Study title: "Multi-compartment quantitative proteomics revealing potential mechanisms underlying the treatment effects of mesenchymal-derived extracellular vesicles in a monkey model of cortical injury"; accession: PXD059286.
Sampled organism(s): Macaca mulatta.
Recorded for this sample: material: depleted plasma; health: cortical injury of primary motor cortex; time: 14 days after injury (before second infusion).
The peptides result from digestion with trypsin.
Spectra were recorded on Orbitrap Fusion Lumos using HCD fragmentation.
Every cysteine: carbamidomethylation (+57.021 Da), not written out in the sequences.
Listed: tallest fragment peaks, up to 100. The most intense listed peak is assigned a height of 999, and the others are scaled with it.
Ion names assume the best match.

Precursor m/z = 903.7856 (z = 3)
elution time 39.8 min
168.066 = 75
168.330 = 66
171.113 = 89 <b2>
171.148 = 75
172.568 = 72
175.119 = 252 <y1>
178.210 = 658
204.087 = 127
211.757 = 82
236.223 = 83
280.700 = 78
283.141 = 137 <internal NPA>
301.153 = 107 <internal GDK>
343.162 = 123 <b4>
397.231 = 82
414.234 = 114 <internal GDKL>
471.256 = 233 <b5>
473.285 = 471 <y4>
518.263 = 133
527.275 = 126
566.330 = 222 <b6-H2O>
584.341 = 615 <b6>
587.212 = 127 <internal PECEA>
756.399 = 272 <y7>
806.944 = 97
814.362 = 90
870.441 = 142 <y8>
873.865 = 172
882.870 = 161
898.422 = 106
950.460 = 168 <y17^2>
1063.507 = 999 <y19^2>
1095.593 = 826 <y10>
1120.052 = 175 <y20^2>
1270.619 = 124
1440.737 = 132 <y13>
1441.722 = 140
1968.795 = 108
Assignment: AVGDKLPECEAVCGKPKNPADAVQR
Assignment confidence: high, 90%
Alternatives: none
Modifications: only the fixed ones; Molecular formula: C113H189N35O38S2; Mass error: -0.9 ppm; Share of listed intensity explained: 66%; Order not fixed by the main ion series: A1-V2, G3-D4, P7-E8, C9-V12, C13-K15, P16-K17, P19-D21, A22-Q24